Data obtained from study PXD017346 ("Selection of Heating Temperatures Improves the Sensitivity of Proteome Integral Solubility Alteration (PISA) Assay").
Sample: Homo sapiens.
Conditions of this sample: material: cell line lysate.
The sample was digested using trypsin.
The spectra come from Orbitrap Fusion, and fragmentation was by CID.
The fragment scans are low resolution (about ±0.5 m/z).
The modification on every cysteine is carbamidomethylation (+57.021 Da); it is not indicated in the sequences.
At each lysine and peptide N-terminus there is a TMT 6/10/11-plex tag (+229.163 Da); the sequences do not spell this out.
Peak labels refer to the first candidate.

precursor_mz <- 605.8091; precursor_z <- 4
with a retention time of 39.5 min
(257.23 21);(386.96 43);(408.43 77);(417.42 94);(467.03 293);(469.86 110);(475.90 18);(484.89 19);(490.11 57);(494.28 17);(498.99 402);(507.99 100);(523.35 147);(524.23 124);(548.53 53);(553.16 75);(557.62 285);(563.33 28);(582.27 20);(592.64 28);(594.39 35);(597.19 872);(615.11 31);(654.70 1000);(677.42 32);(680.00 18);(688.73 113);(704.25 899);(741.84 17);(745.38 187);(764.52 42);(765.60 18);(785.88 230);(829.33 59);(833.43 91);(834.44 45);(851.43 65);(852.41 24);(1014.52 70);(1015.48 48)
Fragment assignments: 257.23 is y2 2+, 386.96 is y4 2+, 467.03 is y5 2+, 469.86 is y9 3+, 498.99 is b8-H2O 2+, 507.99 is b8 2+, 523.35 is y6 2+, 548.53 is b9-H2O 2+, 553.16 is y11 3+, 557.62 is b9 2+, 563.33 is b3, 582.27 is y12 3+, 594.39 is y3-H2O, 597.19 is y7 2+, 615.11 is b10 2+, 654.70 is y8 2+, 677.42 is b5, 688.73 is b11 2+, 704.25 is y9 2+, 764.52 is b6, 765.60 is b6 isotope, 785.88 is y10 2+, 833.43 is b7-H2O, 834.44 is b7-H2O isotope, 851.43 is b7, 852.41 is b7 isotope, 1014.52 is b8, 1015.48 is b8 isotope
Potential peptides:
* GLYGGSSYVDFLCCVHK (0.99)
Modified residues: only the fixed ones | Molecular formula: C103[13C]8H168N24[15N]2O30S2 | Calculated monoisotopic mass: 2419.2070 Da | Precursor mass error: +0.1 ppm | Explained intensity: 88% | Bond coverage: 11 of 16 | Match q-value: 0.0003 | Organism: Homo sapiens | Precursor neutral mass: 2419.207 Da